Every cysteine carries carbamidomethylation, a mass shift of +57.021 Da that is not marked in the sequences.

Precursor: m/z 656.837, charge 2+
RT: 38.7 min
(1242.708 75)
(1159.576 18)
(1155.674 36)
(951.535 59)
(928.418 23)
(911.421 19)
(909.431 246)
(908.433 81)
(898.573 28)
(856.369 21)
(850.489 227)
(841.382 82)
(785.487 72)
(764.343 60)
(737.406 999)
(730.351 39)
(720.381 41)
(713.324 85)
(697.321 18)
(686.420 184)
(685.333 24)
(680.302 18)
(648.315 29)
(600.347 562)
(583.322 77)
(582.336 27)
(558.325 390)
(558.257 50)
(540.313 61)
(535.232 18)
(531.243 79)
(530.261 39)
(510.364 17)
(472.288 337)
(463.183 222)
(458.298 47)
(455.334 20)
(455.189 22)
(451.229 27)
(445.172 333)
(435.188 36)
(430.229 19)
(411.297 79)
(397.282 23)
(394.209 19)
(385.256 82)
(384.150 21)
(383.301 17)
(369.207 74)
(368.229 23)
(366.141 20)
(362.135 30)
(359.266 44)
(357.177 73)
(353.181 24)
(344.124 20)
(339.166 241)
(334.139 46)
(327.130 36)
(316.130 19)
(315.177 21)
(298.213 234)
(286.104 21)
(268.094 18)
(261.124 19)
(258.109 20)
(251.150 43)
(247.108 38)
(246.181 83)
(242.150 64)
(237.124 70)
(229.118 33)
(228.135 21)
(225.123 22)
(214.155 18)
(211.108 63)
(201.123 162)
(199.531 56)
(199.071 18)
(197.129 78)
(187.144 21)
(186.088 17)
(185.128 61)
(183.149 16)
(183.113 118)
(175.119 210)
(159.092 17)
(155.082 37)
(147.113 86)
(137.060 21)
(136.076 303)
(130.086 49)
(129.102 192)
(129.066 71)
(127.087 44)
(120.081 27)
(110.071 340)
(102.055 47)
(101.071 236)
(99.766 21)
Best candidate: [Gln->pyro-Glu]-QSYTIHQSPLR [99%]
Mods: cyclisation to pyroglutamate on the N-terminus; Elemental formula: C58H89N17O18; Calculated mass: 1311.6571 Da; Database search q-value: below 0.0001; Observed mass: 1311.659 Da
Explained peaks:
ion	m/z
y1	175.12
y3	385.26
y4	472.29
y5	600.35
y6	737.41
y6++	369.21
y7	850.49
y8	951.54
b2	199.07
b3	362.14
b4	463.18
b6	713.32
b7	841.38
b8	928.42
y3-NH3	368.23
y5-H2O	582.34
y5-NH3	583.32
y6-NH3	720.38
b3-H2O	344.12
b4-H2O	445.17
b5-H2O	558.26
a3	334.14
a4	435.19
a6	685.33
int(IH)	251.15
imm(Q)	101.07
imm(H)	110.07
imm(Y)	136.08

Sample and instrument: Material from Schistosoma mansoni was analysed. Experimental condition: material: esophageal fragment; time: adult, 45 days after mouse infection. Proteins were digested with trypsin.